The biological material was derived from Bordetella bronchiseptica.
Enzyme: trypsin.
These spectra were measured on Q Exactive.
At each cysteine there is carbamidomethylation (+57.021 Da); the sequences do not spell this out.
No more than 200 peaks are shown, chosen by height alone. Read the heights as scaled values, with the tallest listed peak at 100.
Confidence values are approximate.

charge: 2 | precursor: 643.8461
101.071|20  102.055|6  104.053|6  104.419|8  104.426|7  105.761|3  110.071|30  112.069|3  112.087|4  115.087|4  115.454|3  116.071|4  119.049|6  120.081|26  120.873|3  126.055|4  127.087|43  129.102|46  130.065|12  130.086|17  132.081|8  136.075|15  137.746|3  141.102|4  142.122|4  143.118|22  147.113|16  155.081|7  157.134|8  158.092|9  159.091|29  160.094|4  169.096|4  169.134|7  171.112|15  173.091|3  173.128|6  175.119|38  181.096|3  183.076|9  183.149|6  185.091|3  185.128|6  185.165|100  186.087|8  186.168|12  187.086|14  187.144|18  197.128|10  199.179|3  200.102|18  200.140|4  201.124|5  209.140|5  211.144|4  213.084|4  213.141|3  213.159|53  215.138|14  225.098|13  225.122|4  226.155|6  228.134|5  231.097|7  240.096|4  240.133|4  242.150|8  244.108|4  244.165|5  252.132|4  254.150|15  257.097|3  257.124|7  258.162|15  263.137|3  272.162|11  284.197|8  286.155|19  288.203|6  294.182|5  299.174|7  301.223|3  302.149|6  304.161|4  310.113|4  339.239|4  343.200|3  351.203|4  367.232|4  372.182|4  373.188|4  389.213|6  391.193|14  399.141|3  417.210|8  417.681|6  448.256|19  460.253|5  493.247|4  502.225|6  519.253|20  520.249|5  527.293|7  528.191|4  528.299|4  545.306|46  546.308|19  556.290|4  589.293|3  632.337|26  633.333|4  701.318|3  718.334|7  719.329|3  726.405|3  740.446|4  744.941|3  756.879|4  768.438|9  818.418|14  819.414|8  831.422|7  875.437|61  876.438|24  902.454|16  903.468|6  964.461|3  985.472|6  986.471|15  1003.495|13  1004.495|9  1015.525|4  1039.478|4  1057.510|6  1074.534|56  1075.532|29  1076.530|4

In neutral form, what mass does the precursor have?
Applying (m/z − 1.00728) × 2 yields 1285.678 Da.

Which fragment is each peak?
175.12 y1 +R; 304.16 y2 +E; 391.19 y3 +S; 519.25 y4 +Q; 632.34 y5 +L; 818.42 y6 +W; 875.44 y7 +G; 1003.50 y8 +Q; 1074.53 y9 +A; 213.16 b2 +LV; 284.20 b3 +A; 768.44 b7; 158.09 y1-NH3; 502.23 y4-NH3; 986.47 y8-NH3; 493.25 y8-H2O 2+; 1057.51 y9-NH3; 185.17 a2; 740.45 a7; 257.12 int AQG; 101.07 immonium Q; 102.06 immonium E; 112.09 immonium R-NH3; 159.09 immonium W; 160.09 immonium W isotope; 186.17 a2 isotope; 876.44 y7 isotope; 1004.50 y8 isotope; 1075.53 y9 isotope; 1076.53 y9 2nd isotope

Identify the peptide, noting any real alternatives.
LVAQGWLQSER
Conf.: 99%

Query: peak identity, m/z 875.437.
m/z 875.437 is assigned as y7, that is, the last 7 residues (GWLQSER), charge 1+.